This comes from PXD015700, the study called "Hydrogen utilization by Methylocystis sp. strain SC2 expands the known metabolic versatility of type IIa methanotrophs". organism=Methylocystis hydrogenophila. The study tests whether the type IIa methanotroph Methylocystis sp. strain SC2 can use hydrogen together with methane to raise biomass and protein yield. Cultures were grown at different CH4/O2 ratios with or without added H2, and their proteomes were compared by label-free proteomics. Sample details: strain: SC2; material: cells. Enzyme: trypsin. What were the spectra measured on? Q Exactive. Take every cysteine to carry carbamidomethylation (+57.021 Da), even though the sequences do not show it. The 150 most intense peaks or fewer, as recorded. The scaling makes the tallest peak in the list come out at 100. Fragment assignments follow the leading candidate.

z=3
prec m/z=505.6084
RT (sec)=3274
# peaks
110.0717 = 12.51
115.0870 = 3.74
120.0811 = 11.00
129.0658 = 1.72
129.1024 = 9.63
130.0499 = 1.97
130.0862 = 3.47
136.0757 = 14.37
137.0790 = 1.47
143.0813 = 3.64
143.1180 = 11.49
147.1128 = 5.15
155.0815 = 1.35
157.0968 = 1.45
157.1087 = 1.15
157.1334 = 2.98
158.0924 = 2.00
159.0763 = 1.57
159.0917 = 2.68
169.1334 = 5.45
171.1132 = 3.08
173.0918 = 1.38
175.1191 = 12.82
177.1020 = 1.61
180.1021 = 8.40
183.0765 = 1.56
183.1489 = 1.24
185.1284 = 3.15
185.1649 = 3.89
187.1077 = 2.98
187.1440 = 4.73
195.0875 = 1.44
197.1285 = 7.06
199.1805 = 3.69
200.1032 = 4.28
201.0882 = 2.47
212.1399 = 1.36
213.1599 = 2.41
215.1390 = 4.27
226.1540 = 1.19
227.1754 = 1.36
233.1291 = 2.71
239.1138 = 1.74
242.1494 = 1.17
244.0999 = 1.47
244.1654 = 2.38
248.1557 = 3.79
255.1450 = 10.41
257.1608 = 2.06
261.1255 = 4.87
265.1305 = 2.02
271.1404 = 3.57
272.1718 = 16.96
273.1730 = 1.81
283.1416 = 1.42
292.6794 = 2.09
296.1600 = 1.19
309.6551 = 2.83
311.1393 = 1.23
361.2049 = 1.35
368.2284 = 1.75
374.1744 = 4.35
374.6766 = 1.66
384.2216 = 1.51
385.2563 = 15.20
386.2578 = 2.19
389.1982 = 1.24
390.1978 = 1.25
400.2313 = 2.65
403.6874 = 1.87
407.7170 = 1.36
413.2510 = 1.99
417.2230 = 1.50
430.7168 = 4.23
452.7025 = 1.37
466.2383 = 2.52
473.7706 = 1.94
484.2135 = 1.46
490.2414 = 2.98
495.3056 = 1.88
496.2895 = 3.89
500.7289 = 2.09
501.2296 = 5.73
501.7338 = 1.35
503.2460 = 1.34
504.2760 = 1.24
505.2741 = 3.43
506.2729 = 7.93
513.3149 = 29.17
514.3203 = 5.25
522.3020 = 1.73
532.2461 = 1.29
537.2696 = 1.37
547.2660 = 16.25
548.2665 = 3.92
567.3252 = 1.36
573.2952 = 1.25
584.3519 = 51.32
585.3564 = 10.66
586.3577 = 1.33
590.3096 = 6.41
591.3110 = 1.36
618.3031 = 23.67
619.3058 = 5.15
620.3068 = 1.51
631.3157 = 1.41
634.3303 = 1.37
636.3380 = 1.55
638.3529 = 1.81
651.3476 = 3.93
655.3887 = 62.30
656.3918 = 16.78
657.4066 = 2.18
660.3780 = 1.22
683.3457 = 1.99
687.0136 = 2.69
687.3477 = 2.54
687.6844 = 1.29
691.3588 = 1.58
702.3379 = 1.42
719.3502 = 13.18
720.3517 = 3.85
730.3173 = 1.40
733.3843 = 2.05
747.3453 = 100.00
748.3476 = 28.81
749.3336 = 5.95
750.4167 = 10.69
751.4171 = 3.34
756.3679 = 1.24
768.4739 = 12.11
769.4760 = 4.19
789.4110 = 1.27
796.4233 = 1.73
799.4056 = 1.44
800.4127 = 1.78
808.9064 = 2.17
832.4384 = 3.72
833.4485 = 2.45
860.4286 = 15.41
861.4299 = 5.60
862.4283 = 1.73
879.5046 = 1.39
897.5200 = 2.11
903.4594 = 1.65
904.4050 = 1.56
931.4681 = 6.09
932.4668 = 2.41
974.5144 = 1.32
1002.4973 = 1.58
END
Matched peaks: {"115.0870": "int AA-CO", "129.0658": "int GA", "143.0813": "int AA", "157.1087": "y1-H2O", "157.1334": "int IA-CO", "158.0924": "y1-NH3", "159.0763": "int TG", "173.0918": "int AE-CO", "175.1191": "y1", "183.0765": "int AE-H2O", "185.1284": "int IA", "200.1032": "int AQ", "201.0882": "int AE", "242.1494": "int QL", "255.1450": "y2-NH3", "257.1608": "y4 2+", "265.1305": "b5-H2O 2+", "271.1404": "int AAQ", "272.1718": "y2", "273.1730": "y2 iso1", "292.6794": "y5 2+", "309.6551": "b6 2+", "361.2049": "a3", "368.2284": "y3-NH3", "374.1744": "b7 2+", "374.6766": "b7 2+ iso1", "384.2216": "int IAAQ", "385.2563": "y3", "386.2578": "y3 iso1", "389.1982": "b3", "430.7168": "b8 2+", "466.2383": "b9 2+", "490.2414": "b4", "495.3056": "y4-H2O", "496.2895": "y4-NH3", "513.3149": "y4", "514.3203": "y4 iso1", "547.2660": "b5", "548.2665": "b5 iso1", "567.3252": "y5-NH3", "584.3519": "y5", "585.3564": "y5 iso1", "586.3577": "y5 iso2", "590.3096": "a6", "591.3110": "a6 iso1", "618.3031": "b6", "619.3058": "b6 iso1", "620.3068": "b6 iso2", "655.3887": "y6", "656.3918": "y6 iso1", "719.3502": "a7", "720.3517": "a7 iso1", "730.3173": "b7-NH3", "747.3453": "b7", "748.3476": "b7 iso1", "768.4739": "y7", "769.4760": "y7 iso1", "832.4384": "a8", "833.4485": "a8 iso1", "860.4286": "b8", "861.4299": "b8 iso1", "862.4283": "b8 iso2", "879.5046": "y8-H2O", "897.5200": "y8", "931.4681": "b9", "932.4668": "b9 iso1", "974.5144": "a10", "1002.4973": "b10"}
ID: RTMTGAEIAAQLPR
Assignment confidence: 99%
Elemental formula: C63H111N21O20S
Intensity explained: 69%
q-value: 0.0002
Source protein: DUF4214 domain-containing protein (EHO51_00090, A0A3G8M069)
Order not shown by the fragments: R1-M3